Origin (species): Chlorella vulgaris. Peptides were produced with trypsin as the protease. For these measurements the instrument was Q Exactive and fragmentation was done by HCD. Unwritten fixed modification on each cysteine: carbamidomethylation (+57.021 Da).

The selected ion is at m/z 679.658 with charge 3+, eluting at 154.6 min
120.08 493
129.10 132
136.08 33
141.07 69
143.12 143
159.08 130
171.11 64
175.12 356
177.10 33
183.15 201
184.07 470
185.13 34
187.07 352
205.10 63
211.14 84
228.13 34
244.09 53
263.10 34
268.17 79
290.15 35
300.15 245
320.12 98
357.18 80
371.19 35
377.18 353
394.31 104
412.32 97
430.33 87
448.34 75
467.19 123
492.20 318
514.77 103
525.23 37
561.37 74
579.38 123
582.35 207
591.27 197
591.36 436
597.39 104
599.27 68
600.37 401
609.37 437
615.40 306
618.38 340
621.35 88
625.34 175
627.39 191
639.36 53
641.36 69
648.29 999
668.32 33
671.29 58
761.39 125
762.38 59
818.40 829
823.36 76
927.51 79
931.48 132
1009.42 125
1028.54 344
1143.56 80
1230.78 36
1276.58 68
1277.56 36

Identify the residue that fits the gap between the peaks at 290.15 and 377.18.
Difference 87.03, in line with serine (S) (residue mass 87.03).

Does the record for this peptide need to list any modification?
No reportable modification.

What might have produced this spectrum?
GELAGDFGFDPLGLGVDSDR [almost certain, 99%]

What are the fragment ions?
F immonium (120.08) | internal LG-28 (143.12) | a2 (159.08) | internal LG (171.11) | y1 (175.12) | internal FG-28 (177.10) | internal PL-28 (183.15) | internal LA (185.13) | b2 (187.07) | internal FG (205.10) | internal PL (211.14) | internal GLG (228.13) | internal AGD (244.09) | internal DF (263.10) | internal PLG (268.17) | y2 (290.15) | b3 (300.15) | internal GDF (320.12) | internal LAGD (357.18) | b4 (371.19) | y3 (377.18) | internal DFGF (467.19) | y4 (492.20) | y10^2 (514.77) | b6-18 (525.23) | y5 (591.27) | y6 (648.29) | y8 (818.40) | y9 (931.48) | b10 (1009.42) | y10 (1028.54) | y11 (1143.56) | b13 (1276.58)